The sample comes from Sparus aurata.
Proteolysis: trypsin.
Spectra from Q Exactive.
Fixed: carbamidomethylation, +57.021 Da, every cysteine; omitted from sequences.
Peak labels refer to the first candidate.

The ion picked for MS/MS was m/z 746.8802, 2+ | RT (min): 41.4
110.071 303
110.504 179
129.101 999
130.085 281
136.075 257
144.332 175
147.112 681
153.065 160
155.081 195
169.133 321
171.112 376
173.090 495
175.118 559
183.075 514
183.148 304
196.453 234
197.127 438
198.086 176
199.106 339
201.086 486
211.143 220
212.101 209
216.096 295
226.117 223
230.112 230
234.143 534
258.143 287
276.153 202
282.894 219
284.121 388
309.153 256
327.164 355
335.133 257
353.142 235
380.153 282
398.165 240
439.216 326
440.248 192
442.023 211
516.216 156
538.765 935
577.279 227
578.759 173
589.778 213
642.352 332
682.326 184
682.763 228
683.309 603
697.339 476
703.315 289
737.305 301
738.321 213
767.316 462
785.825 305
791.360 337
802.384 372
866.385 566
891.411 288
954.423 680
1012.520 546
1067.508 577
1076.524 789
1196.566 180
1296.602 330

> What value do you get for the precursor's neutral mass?
Subtract 1.00728 from the m/z and multiply the result by 2: 1491.746 Da.

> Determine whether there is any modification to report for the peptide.
No modification to report.

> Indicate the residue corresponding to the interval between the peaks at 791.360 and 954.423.
Measured gap 163.063 versus residue mass 163.063: a match to tyrosine (Y).

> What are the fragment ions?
[(110.071, "imm(H)"), (129.101, "y1-H2O"), (130.085, "y1-NH3"), (136.075, "imm(Y)"), (147.112, "y1"), (169.133, "a2"), (197.127, "b2"), (258.143, "y2-H2O"), (276.153, "y2"), (309.153, "internal PTQ-H2O"), (327.164, "internal PTQ"), (439.216, "y3"), (440.248, "internal PTQL"), (516.216, "internal YNTH"), (589.778, "y9-NH3²⁺"), (697.339, "y11²⁺"), (791.360, "y6"), (954.423, "y7"), (1067.508, "y8"), (1296.602, "y10")]

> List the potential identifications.
1. VPTQLYNTHYEK	fairly high, 90%

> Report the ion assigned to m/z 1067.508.
m/z 1067.508 is identified as y8, representing the last 8 residues (LYNTHYEK), charge 1+.